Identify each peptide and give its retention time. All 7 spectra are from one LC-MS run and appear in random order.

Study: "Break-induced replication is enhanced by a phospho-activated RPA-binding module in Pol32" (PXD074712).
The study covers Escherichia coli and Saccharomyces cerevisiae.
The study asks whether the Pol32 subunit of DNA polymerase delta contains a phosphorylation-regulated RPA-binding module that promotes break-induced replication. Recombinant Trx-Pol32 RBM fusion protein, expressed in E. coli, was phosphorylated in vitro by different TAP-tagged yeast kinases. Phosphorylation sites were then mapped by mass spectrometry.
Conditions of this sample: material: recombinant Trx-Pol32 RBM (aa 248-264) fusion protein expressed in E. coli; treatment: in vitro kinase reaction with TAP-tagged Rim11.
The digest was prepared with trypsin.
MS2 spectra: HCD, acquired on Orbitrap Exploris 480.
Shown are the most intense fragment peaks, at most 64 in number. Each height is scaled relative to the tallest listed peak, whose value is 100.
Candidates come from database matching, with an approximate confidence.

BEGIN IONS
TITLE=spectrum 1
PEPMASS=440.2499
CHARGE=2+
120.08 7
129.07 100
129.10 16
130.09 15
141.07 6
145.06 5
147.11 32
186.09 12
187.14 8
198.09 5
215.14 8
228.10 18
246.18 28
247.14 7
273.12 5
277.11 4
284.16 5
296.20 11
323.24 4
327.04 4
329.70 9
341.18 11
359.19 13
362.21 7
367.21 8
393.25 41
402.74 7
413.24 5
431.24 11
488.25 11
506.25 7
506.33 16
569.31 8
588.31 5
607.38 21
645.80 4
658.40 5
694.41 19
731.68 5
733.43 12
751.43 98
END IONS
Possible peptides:
1. GAGSTIFVK | 99%
Annotated peaks: b2 129.07; y7 751.43; y3 393.25; y1 147.11; y2 246.18; y5 607.38; y6 694.41; y1-H2O 129.10; y4 506.33; y1-NH3 130.09; internal-GSTI 359.19; b3 186.09; y7-H2O 733.43; prec-H2O++ 431.24; y7-H2O++ 367.21; internal-TI 215.14; internal-TI-CO 187.14; internal-TIF 362.21; imm. F 120.08; y8-H2O++ 402.74; internal-FV 247.14; internal-GS 145.06
RT (min): 23.8

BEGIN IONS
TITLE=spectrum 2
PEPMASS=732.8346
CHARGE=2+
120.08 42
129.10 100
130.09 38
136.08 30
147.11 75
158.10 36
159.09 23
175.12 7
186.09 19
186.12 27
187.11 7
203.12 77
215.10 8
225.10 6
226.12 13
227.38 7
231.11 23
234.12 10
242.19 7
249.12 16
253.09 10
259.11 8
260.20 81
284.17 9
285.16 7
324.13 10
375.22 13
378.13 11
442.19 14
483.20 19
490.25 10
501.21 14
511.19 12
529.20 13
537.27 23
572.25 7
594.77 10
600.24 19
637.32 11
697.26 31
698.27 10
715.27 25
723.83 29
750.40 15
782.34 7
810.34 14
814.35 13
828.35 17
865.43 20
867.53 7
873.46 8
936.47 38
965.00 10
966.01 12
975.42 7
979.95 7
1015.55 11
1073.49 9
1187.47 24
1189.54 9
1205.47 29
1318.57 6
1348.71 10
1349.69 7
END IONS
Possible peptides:
1. EFDHADIFDDLK | 99%
Annotated peaks: y1-H2O 129.10; y2 260.20; y1 147.11; imm. F 120.08; y1-NH3 130.09; y8 936.47; b6-H2O 697.26; b10 1205.47; prec-H2O++ 723.83; b6 715.27; b10-H2O 1187.47; y9++ 537.27; y7 865.43; b5 600.24; b7 828.35; a2 249.12; y6 750.40; a4 501.21; b7-H2O 810.34; b4 529.20; y3 375.22; b4-H2O 511.19; internal-FDD 378.13; y5 637.32; y4 490.25; internal-DH 253.09; internal-DHA 324.13; y10++ 594.77; b2-H2O 259.11; b8 975.42; y2-H2O 242.19; a5 572.25; internal-DH-CO 225.10
RT (min): 41.6

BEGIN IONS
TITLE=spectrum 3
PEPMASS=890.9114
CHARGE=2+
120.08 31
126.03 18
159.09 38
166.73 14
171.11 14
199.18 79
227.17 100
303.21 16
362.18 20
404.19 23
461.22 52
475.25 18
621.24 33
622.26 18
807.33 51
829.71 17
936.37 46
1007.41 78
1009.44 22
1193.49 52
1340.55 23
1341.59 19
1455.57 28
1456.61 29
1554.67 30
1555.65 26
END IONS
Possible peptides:
1. ILVDFWAEWC[Carbamidomethyl]GPC[Carbamidomethyl]K | 99%
Annotated peaks: b2 227.17; a2 199.18; y8 1007.41; y9 1193.49; y4 461.22; y6 807.33; y7 936.37; imm. W 159.09; y5 621.24; imm. F 120.08; y12 1554.67; y11 1455.57; y10 1340.55; y3 404.19
RT (min): 62.5

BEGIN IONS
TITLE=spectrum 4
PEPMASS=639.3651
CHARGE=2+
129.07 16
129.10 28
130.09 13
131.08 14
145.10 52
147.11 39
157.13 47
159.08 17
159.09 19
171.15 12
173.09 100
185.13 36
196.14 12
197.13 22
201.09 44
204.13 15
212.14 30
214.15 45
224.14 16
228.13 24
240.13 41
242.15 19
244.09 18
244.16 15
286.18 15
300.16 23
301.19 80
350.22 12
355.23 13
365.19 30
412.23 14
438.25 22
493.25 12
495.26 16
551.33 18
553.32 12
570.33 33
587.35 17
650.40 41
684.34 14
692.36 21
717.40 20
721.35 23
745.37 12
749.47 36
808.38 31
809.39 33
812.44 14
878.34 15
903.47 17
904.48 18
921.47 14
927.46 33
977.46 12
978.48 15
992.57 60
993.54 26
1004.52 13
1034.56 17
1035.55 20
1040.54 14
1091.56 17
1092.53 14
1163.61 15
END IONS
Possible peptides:
1. TAINEVVLHPGK | 99%
Annotated peaks: b2 173.09; y3 301.19; a2 145.10; y6 650.40; y1 147.11; y7 749.47; y1-H2O 129.10; y4 438.25; y5 551.33; b3 286.18; y2 204.13; y1-NH3 130.09; y10++ 553.32
RT (min): 30.4

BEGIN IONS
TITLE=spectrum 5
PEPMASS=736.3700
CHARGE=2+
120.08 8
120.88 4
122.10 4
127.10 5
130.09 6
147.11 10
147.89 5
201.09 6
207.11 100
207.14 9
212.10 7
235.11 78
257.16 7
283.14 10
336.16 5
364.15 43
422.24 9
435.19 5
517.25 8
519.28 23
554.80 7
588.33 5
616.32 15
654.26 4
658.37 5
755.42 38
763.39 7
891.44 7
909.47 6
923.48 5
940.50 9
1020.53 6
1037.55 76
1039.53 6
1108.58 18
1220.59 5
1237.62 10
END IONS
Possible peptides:
1. SFEAPNAPHVFQK | 99%
Annotated peaks: a2 207.11; b2 235.11; y9 1037.55; b3 364.15; y6 755.42; y9++ 519.28; y10 1108.58; internal-PNAPHV 616.32; internal-APN 283.14; y11 1237.62; y1 147.11; y8 940.50; y3 422.24; b10-NH3++ 517.25; imm. F 120.08; y10++ 554.80; internal-PN 212.10; y2-H2O 257.16; y9-NH3 1020.53; internal-EA 201.09; y1-NH3 130.09; b4 435.19; y8-NH3 923.48; y11-NH3 1220.59; a3 336.16; y5 658.37
RT (min): 37.7

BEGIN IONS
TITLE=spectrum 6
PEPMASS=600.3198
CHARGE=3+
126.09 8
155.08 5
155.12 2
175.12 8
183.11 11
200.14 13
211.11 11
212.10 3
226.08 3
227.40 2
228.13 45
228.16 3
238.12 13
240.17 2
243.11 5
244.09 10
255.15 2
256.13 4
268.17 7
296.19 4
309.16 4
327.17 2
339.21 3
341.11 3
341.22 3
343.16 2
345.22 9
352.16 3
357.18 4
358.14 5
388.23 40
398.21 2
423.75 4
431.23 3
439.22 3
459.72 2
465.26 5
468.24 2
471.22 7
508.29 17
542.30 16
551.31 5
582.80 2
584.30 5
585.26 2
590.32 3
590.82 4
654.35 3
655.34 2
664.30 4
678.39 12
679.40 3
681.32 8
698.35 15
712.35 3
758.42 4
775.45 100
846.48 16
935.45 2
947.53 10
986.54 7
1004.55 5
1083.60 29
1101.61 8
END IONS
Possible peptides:
1. LNIDQNPGTAPK[Acetyl]YGIR | 90%
Annotated peaks: y6 775.45; b2 228.13; y6++ 388.23; y10-H2O 1083.60; y4 508.29; y10-H2O++ 542.30; y7 846.48; b6 698.35; a2 200.14; internal-PGT-H2O 238.12; y5 678.39; b2-NH3 211.11; y8 947.53; internal-DQ 244.09; y3 345.22; imm. K(ac)-NH3 126.09; y10 1101.61; y1 175.12; b6-NH3 681.32; internal-PK[Acetyl] 268.17; internal-NIDQ 471.22; y9-H2O 986.54; y9 1004.55; internal-QN 243.11; internal-PG 155.08; y10++ 551.31; y8-H2O++ 465.26; internal-DQN 358.14; b5 584.30; internal-PGT 256.13; y7++ 423.75; internal-IDQ 357.18; y6-NH3 758.42; b3 341.22; b4-NH3 439.22; internal-PK[Acetyl]Y 431.23; internal-NP 212.10; internal-PK[Acetyl]-CO 240.17; internal-PGTA 327.17; b9-H2O 935.45
RT (min): 35.4

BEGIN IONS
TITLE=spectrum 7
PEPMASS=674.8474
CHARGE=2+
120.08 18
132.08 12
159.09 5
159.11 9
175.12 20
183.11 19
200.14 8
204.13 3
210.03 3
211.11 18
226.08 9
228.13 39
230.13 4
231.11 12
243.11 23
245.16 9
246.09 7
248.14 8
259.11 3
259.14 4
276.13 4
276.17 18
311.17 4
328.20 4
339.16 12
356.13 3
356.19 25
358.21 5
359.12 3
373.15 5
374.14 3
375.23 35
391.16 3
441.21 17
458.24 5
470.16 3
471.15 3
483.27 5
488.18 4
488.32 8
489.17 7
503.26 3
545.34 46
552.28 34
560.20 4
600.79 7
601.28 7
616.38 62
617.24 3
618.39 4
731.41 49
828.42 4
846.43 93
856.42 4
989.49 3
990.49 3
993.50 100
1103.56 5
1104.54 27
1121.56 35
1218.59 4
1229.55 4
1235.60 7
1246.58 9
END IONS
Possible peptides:
1. LNQFDDAGIVTR | 99%
Annotated peaks: y9 993.50; y8 846.43; y6 616.38; y7 731.41; y5 545.34; b2 228.13; y10 1121.56; y3 375.23; y10-H2O++ 552.28; y10-NH3 1104.54; b3 356.19; internal-NQ 243.11; y1 175.12; b2-NH3 211.11; imm. F 120.08; y2 276.17; b3-NH3 339.16; a2 200.14; y4 488.32; internal-QF-CO 248.14; y11 1235.60; y3-NH3 358.21; a3 328.20; y2-NH3 259.14; y8-H2O 828.42; internal-QF 276.13; internal-DDAG 359.12; b4 503.26; internal-QFD 391.16
RT (min): 32.4